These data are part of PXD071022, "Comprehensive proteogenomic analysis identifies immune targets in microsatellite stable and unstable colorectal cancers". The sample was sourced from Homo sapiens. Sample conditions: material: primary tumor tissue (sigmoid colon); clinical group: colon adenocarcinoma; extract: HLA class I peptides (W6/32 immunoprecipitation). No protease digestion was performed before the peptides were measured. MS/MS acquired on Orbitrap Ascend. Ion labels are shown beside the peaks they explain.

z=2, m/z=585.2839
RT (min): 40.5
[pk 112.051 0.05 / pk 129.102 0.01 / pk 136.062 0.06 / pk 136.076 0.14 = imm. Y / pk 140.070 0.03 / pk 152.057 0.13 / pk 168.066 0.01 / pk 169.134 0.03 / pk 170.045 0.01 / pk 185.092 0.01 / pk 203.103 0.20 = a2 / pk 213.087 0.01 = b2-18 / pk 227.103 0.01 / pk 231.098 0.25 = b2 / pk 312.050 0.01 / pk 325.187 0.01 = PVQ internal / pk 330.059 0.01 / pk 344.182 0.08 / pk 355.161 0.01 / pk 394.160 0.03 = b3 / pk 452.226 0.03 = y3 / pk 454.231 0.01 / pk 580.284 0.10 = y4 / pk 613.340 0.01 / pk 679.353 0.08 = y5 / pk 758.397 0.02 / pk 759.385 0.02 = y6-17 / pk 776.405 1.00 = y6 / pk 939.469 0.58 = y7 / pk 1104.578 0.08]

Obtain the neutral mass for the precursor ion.
1168.553 Da, found by subtracting 1.00728 from the m/z and multiplying the difference by 2.

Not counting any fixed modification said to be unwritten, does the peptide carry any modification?
No, nothing to report.

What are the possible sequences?
TEYPVQRNY, high, 99%

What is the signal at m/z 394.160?
The signal at m/z 394.160 corresponds to b3, namely the first 3 residues (TEY), charge 1+.

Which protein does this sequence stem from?
Myosin phosphatase Rho-interacting protein (MPRIP, Q6WCQ1), residues 442 to 450.